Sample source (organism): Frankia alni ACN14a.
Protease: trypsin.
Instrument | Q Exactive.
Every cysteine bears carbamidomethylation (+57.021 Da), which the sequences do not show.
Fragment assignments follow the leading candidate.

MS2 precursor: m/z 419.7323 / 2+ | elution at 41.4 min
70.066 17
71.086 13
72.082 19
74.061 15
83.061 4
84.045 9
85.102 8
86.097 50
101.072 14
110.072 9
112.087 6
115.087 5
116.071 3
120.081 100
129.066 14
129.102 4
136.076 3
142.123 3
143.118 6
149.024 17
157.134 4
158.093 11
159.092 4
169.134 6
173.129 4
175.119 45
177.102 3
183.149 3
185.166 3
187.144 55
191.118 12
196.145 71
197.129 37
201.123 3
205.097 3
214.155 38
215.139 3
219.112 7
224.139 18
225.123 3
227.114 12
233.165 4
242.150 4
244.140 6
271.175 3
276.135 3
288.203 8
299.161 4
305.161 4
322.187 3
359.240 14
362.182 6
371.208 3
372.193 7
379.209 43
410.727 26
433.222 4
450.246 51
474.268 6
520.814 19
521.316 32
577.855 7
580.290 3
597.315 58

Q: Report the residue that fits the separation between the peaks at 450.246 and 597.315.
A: The gap comes to 147.069. The residue that fits is phenylalanine (F), residue mass 147.068.

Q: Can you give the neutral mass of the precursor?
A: Mass (neutral) 837.450 Da, computed as (m/z − 1.00728) × 2.

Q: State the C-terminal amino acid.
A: Arginine, written R.

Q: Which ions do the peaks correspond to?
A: 175.119: y1+ +R, 322.187: y2+ +F, 379.209: y3+ +G, 450.246: y4+ +A, 597.315: y5+ +F, 299.161: y5++, 242.150: b2+ +QI, 158.093: y1-NH3+, 305.161: y2-NH3+, 362.182: y3-NH3+, 433.222: y4-NH3+, 580.290: y5-NH3+, 224.139: b2-H2O+, 225.123: b2-NH3+, 371.208: b3-H2O+, 372.193: b3-NH3+, 101.072: a1+, 214.155: a2+, 410.727: parent-H2O++, 129.066: int AG, 177.102: int GF-CO, 191.118: int FA-CO, 205.097: int GF, 219.112: int FA, 276.135: int FAG, 84.045: immonium Q-NH3, 86.097: immonium L/I, 112.087: immonium R-NH3, 120.081: immonium F

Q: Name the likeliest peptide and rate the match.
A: QIFAGFR
Reliability: 0.99

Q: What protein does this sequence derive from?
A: Hercynine oxygenase (egtB, Q0RAS6), residues 484 to 490.

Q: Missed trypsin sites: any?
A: No site was missed.

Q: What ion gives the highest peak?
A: The m/z 120.081 peak is immonium F, meaning the immonium ion of phenylalanine.

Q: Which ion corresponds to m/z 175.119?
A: It is y1+ at m/z 175.119: the last residue (R), charge 1+.